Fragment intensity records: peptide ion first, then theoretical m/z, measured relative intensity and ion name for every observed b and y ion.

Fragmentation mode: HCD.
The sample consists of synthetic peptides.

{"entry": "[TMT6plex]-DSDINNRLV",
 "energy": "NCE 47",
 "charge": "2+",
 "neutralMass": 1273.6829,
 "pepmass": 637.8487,
 "m_z": [118.0863, 231.1703, 345.1971, 387.2714, 432.2292, 501.3144, 522.7672, 547.2561, 615.3573, 660.3402, 728.4413, 774.3831, 888.4260, 930.5003],
 "relInt": [1.0, 5.0, 18.0, 5.0, 10.0, 3.0, 3.0, 100.0, 3.0, 15.0, 17.0, 11.0, 7.0, 8.0],
 "label": ["y1+", "y2+", "b1+", "y3+", "b2+", "y4+", "b7++", "b3+", "y5+", "b4+", "y6+", "b5+", "b6+", "y8+"]}

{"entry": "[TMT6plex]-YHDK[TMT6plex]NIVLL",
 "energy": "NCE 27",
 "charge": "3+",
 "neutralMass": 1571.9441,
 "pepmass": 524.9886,
 "m_z": [132.1019, 245.1860, 323.1633, 344.2544, 501.7923, 558.8137, 615.3558, 664.8900, 721.4320],
 "relInt": [5.2, 29.3, 3.4, 1.7, 5.2, 15.5, 50.0, 100.0, 19.0],
 "label": ["y1+", "y2+", "b3++", "y3+", "b4++", "b5++", "b6++", "b7++", "b8++"]}

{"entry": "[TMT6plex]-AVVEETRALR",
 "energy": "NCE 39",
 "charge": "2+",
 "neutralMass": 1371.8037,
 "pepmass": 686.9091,
 "m_z": [175.1190, 288.2030, 301.2073, 359.2401, 400.2757, 499.3441, 507.7927, 515.3412, 536.8091, 543.3113, 599.8533, 616.3889, 628.3867, 745.4315, 757.4293, 858.4770, 874.4741, 973.5425, 1014.5781, 1072.6110],
 "relInt": [100.0, 9.0, 93.0, 24.0, 76.0, 42.0, 34.0, 6.0, 7.0, 17.0, 31.0, 28.0, 56.0, 10.0, 54.0, 16.0, 6.0, 18.0, 8.0, 6.0],
 "label": ["y1+", "y2+", "b1+", "y3+", "b2+", "b3+", "b7++", "y4+", "y9++", "b8++", "b9++", "y5+", "b4+", "y6+", "b5+", "b6+", "y7+", "y8+", "b7+", "y9+"]}

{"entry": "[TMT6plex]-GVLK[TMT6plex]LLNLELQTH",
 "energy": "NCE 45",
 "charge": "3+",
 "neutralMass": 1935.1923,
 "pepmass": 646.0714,
 "m_z": [156.0768, 257.1244, 287.1917, 386.2601, 428.8047, 485.3467, 499.3441, 541.8887, 598.9102, 655.4522, 719.9735, 776.5156, 856.6021, 969.6861, 1196.8131],
 "relInt": [100.0, 23.0, 8.0, 12.0, 30.0, 32.0, 8.0, 23.0, 70.0, 16.0, 22.0, 2.0, 3.0, 2.0, 2.0],
 "label": ["y1+", "y2+", "b1+", "b2+", "b4++", "b5++", "b3+", "b6++", "b7++", "b8++", "b9++", "b10++", "b4+", "b5+", "b7+"]}

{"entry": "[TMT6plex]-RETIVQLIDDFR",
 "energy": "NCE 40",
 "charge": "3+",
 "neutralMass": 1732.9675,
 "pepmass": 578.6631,
 "m_z": [175.1190, 193.6393, 258.1606, 308.6844, 322.1874, 365.2265, 386.2713, 414.7607, 437.2143, 478.7899, 535.3320, 552.2413, 591.8740, 616.3616, 649.3875, 665.3253, 706.9009, 729.4457, 778.4094, 780.4352, 828.5141, 906.4680, 956.5726, 1005.5364, 1069.6567],
 "relInt": [21.0, 3.0, 5.0, 14.0, 100.0, 8.0, 2.0, 11.0, 12.0, 38.0, 10.0, 8.0, 1.0, 4.0, 4.0, 10.0, 7.0, 7.0, 9.0, 2.0, 8.0, 4.0, 9.0, 3.0, 2.0],
 "label": ["y1+", "b1++", "b2++", "b3++", "y2+", "b4++", "b1+", "b5++", "y3+", "b6++", "b7++", "y4+", "b8++", "b3+", "b9++", "y5+", "b10++", "b4+", "y6+", "b11++", "b5+", "y7+", "b6+", "y8+", "b7+"]}

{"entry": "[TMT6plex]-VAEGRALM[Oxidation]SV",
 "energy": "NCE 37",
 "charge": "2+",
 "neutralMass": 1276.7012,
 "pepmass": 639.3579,
 "m_z": [118.0863, 205.1183, 329.2386, 352.1537, 371.7241, 400.2757, 407.2426, 463.7847, 529.3184, 537.3024, 580.8184, 586.3398, 742.4409, 749.3975, 813.4780, 949.4772],
 "relInt": [7.1, 50.0, 100.0, 14.3, 64.3, 38.1, 23.8, 31.0, 78.6, 19.0, 16.7, 42.8, 7.1, 16.7, 4.8, 33.3],
 "label": ["y1+", "y2+", "b1+", "y3+", "b5++", "b2+", "b6++", "b7++", "b3+", "b8++", "b9++", "b4+", "b5+", "y7+", "b6+", "y9+"]}

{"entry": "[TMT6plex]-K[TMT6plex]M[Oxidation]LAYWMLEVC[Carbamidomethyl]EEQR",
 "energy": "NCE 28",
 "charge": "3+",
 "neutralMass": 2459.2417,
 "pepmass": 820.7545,
 "m_z": [175.1190, 294.2177, 303.1775, 424.2774, 432.2201, 459.7960, 541.3276, 561.2627, 634.3673, 699.8875, 721.2933, 756.4296, 820.9509, 870.4851, 949.4044, 1062.4884, 1079.5430, 1193.5289, 1379.6083, 1542.6715],
 "relInt": [11.1, 3.7, 22.2, 7.4, 11.1, 29.6, 40.7, 3.7, 37.0, 37.0, 22.2, 22.2, 100.0, 7.4, 25.9, 25.9, 3.7, 18.5, 7.4, 3.7],
 "label": ["y1+", "b1++", "y2+", "b3++", "y3+", "b4++", "b5++", "y4+", "b6++", "b7++", "y5+", "b8++", "b9++", "b10++", "y7+", "y8+", "b13++", "y9+", "y10+", "y11+"]}

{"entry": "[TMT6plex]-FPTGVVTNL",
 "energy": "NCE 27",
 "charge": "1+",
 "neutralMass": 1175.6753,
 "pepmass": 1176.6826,
 "m_z": [246.1448, 347.1925, 377.2386, 446.2609, 474.2914, 575.3391, 602.3508, 632.3605, 731.4290, 800.4512, 830.4974, 931.5450, 1045.5880],
 "relInt": [2.0, 2.0, 69.0, 3.0, 5.0, 21.0, 1.0, 18.0, 83.0, 100.0, 88.0, 42.0, 39.0],
 "label": ["y2+", "y3+", "b1+", "y4+", "b2+", "b3+", "y6+", "b4+", "b5+", "y8+", "b6+", "b7+", "b8+"]}

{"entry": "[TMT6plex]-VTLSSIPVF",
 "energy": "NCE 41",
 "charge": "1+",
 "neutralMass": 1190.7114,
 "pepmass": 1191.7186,
 "m_z": [166.0863, 265.1547, 329.2386, 362.2074, 430.2863, 543.3704, 630.4024, 717.4344, 830.5185],
 "relInt": [1.0, 2.0, 68.0, 1.0, 77.0, 57.0, 100.0, 41.0, 2.0],
 "label": ["y1+", "y2+", "b1+", "y3+", "b2+", "b3+", "b4+", "b5+", "b6+"]}

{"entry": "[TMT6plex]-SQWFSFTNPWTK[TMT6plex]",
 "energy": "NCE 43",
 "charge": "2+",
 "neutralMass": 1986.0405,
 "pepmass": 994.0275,
 "m_z": [317.2022, 376.2757, 445.2608, 477.3234, 631.3401, 663.4027, 760.4555, 778.4086, 865.4406, 874.4984, 975.5461, 1012.5090, 1113.5566, 1227.5996],
 "relInt": [56.0, 47.0, 100.0, 48.0, 51.0, 13.0, 61.0, 33.0, 31.0, 7.0, 3.0, 9.0, 7.0, 10.0],
 "label": ["b1+", "y1+", "b2+", "y2+", "b3+", "y3+", "y4+", "b4+", "b5+", "y5+", "y6+", "b6+", "b7+", "b8+"]}